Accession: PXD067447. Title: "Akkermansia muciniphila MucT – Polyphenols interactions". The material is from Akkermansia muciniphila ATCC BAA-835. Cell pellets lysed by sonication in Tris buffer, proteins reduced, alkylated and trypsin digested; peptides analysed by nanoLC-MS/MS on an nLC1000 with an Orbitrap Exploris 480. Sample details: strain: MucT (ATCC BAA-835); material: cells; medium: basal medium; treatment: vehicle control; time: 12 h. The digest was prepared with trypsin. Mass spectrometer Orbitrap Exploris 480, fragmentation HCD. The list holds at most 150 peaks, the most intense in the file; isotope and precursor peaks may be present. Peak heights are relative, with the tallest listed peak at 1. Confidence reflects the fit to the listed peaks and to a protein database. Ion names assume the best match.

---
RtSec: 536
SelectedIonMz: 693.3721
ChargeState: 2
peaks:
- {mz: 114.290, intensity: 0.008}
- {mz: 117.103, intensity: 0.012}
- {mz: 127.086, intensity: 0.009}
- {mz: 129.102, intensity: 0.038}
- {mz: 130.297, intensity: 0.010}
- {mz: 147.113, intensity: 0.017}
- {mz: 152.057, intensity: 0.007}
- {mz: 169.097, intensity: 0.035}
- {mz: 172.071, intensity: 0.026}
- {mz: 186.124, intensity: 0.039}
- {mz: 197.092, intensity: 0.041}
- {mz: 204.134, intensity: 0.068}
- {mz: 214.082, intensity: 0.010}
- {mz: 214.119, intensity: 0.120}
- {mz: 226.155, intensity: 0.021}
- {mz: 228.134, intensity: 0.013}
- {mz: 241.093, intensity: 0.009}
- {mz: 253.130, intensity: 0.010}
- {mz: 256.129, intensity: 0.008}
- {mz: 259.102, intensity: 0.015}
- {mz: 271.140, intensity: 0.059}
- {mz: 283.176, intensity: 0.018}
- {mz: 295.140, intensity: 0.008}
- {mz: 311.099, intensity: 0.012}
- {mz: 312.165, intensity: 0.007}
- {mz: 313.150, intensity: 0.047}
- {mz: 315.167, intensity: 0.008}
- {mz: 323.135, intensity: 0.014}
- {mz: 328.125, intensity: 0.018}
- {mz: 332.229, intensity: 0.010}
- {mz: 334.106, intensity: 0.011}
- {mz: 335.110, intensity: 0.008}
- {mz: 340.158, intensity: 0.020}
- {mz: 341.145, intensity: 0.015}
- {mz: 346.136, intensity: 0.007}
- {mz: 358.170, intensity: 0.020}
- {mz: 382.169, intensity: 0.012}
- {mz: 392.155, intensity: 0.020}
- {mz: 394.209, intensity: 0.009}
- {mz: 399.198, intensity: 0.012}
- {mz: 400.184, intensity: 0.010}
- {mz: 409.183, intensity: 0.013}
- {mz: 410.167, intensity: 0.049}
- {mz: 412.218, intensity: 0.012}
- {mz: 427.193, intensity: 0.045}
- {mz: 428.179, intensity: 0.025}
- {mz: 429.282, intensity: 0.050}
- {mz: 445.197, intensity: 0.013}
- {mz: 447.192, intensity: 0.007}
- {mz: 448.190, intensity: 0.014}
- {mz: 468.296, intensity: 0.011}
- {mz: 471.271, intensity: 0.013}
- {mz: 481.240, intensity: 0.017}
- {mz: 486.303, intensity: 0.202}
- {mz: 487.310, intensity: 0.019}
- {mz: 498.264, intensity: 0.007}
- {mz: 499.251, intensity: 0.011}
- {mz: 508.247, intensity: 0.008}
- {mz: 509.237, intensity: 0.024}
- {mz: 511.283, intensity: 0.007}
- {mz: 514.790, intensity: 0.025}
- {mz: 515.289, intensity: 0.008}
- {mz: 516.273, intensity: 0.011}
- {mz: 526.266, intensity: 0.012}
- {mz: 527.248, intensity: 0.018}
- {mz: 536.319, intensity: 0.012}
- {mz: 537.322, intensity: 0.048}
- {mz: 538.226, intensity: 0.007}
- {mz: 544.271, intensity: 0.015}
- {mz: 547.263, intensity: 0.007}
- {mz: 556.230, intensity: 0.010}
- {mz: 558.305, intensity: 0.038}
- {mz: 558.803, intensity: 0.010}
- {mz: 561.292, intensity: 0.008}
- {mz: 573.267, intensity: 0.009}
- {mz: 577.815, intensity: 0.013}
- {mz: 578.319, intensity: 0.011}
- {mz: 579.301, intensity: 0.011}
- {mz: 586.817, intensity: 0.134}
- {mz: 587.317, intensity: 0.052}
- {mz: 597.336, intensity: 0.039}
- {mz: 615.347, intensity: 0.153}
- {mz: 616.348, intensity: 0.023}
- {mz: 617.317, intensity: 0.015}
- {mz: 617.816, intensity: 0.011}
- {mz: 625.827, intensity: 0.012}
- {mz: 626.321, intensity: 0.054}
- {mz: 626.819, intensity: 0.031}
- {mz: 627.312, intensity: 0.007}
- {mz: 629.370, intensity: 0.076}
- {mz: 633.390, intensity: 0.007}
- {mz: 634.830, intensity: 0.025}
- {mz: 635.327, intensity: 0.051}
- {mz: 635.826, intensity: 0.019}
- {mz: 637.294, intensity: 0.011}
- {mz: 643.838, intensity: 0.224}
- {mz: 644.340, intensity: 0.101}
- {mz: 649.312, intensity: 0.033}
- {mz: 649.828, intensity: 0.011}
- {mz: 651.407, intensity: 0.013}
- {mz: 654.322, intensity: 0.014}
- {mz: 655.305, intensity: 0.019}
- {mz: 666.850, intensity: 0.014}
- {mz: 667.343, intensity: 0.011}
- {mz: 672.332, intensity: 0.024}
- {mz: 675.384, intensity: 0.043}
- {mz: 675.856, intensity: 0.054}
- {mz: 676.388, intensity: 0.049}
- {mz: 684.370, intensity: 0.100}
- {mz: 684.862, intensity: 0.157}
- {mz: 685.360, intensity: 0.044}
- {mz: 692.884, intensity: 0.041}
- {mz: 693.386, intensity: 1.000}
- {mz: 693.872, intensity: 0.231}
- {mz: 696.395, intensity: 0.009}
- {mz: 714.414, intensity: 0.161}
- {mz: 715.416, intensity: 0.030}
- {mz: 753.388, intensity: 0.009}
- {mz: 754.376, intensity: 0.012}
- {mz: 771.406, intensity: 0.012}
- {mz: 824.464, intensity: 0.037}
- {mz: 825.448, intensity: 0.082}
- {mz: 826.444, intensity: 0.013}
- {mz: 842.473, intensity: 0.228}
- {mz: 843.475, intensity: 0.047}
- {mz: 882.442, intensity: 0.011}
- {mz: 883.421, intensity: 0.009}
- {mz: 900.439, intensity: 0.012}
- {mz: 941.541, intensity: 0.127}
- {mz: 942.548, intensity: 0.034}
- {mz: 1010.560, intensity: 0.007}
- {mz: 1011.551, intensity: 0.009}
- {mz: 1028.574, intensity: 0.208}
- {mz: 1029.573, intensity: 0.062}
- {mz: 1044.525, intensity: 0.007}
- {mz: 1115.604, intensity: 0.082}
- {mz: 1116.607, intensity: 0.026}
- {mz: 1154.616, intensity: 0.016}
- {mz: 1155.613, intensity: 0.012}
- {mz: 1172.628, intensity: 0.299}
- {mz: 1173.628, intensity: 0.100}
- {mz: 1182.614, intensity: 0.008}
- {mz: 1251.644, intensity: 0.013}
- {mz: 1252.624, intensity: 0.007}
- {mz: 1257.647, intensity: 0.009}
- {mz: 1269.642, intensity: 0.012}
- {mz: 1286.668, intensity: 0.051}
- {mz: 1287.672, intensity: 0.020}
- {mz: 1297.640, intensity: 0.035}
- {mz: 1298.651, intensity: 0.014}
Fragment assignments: y1-H2O 129.102 | y1 147.113 | int(NG) 172.071 | a2 186.124 | b2-NH3 197.092 | y2 204.134 | b2 214.119 | int(PK) 226.155 | int(VQ) 228.134 | int(NGS-H2O) 241.093 | b3-H2O 253.130 | int(NGS) 259.102 | b3 271.140 | int(GPK) 283.176 | int(SVQ) 315.167 | y3 332.229 | b4-H2O 340.158 | b4-NH3 341.145 | int(NGSS) 346.136 | b4 358.170 | int(EGPK) 412.218 | b5-H2O 427.193 | b5-NH3 428.179 | y4 429.282 | y9(2+) 471.271 | y5 486.303 | y5+i 487.310 | y10(2+) 514.790 | y10(2+)+i 515.289 | a6 516.273 | b6-H2O 526.266 | b6-NH3 527.248 | b6 544.271 | y11(2+) 558.305 | y11(2+)+i 558.803 | y12-H2O(2+) 577.815 | y12-H2O(2+)+i 578.319 | y12(2+) 586.817 | y12(2+)+i 587.317 | y6-H2O 597.336 | y6 615.347 | y6+i 616.348 | y13-H2O(2+) 634.830 | y13-NH3(2+) 635.327 | y13-NH3(2+)+i 635.826 | y13(2+) 643.838 | a7 644.340 | b7-H2O 654.322 | b7-NH3 655.305 | b7 672.332 | prec-H2O(2+) 684.370 | prec-NH3(2+) 684.862 | prec-NH3(2+)+i 685.360 | y7 714.414 | y7+i 715.416 | b8-H2O 753.388 | b8-NH3 754.376 | b8 771.406 | y8-H2O 824.464 | y8-NH3 825.448 | y8-NH3+i 826.444 | y8 842.473 | y8+i 843.475 | b9-NH3 883.421 | b9 900.439 | y9 941.541 | y9+i 942.548 | y10-H2O 1010.560 | y10-NH3 1011.551 | y10 1028.574 | y10+i 1029.573 | y11 1115.604 | y11+i 1116.607 | y12-H2O 1154.616 | y12-H2O+i 1155.613 | y12 1172.628 | y12+i 1173.628 | b12 1182.614 | y13-NH3 1269.642 | y13 1286.668 | y13+i 1287.672
Possible identities:
* VNGSSVQVEGPKGK, probability 99%
Modifications: none
Chemical formula: C58H100N18O21
Share of listed intensity explained: 62%
Source protein: Large ribosomal subunit protein uL6 (rplF, B2UQM5)
Protein positions: 19-32
Taxon: Akkermansia muciniphila
Observed mass: 1384.730 Da